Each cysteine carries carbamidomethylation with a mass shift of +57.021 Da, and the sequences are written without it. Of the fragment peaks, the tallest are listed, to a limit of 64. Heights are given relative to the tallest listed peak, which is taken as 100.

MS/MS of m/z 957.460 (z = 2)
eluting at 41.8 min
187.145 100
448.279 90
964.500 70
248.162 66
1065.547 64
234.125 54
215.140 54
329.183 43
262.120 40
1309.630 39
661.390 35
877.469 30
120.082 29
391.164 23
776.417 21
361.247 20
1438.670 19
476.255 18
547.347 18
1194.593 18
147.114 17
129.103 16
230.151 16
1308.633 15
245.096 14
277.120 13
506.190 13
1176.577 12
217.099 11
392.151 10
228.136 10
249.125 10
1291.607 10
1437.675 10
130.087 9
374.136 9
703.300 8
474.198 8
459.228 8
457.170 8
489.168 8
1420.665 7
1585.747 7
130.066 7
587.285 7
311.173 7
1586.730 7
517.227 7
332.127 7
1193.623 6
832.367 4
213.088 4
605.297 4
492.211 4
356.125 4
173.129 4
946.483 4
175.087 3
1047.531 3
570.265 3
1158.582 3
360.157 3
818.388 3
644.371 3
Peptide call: TLNFEDQ[Deamidated]TSTDNVSITK
Confidence: 99%
Modifications: deamidation on Q7
Chemical formula: C80H128N20O34
Monoisotopic mass: 1912.8902 Da
Bond coverage: 15 of 16
Protein: Zinc finger C3H1 domain-containing protein (ZFC3H1, O60293)
Residues: 263-279
Protein's organism: Homo sapiens
Precursor neutral mass: 1912.905 Da
Order not shown by the fragments: T1-L2
Annotated peaks:
187.145 100 a2+
448.279 90 y4+
964.500 70 y9+
248.162 66 y2+
1065.547 64 y10+
234.125 54 internal NF-CO
215.140 54 b2+
329.183 43 b3+
262.120 40 internal NF
1309.630 39 y12+
661.390 35 y6+
877.469 30 y8+
120.082 29 F immonium
391.164 23 internal NFE
776.417 21 y7+
361.247 20 y3+
1438.670 19 y13+
476.255 18 b4+
547.347 18 y5+
1194.593 18 y11+
147.114 17 y1+
129.103 16 y1-H2O+
230.151 16 y2-H2O+
1308.633 15 none
245.096 14 none
277.120 13 internal FE
506.190 13 internal NFED
1176.577 12 y11-H2O+
217.099 11 none
392.151 10 internal FED
228.136 10 internal LN
249.125 10 internal FE-CO
1291.607 10 y12-H2O+
1437.675 10 none
130.087 9 y1-NH3+
374.136 9 internal FED-H2O
703.300 8 b6-NH3+
474.198 8 none
459.228 8 b4-NH3+
457.170 8 none
489.168 8 none
1420.665 7 y13-H2O+
1585.747 7 y14+
130.066 7 none
587.285 7 b5-H2O+
311.173 7 b3-H2O+
1586.730 7 none
517.227 7 none
332.127 7 none
1193.623 6 none
832.367 4 none
213.088 4 none
605.297 4 b5+
492.211 4 none
356.125 4 none
173.129 4 none
946.483 4 y9-H2O+
175.087 3 none
1047.531 3 y10-H2O+
570.265 3 none
1158.582 3 none
360.157 3 none
818.388 3 none
644.371 3 y6-NH3+

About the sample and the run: Sample organism: Homo sapiens. The sample was digested using trypsin. Note that fragmentation was by HCD.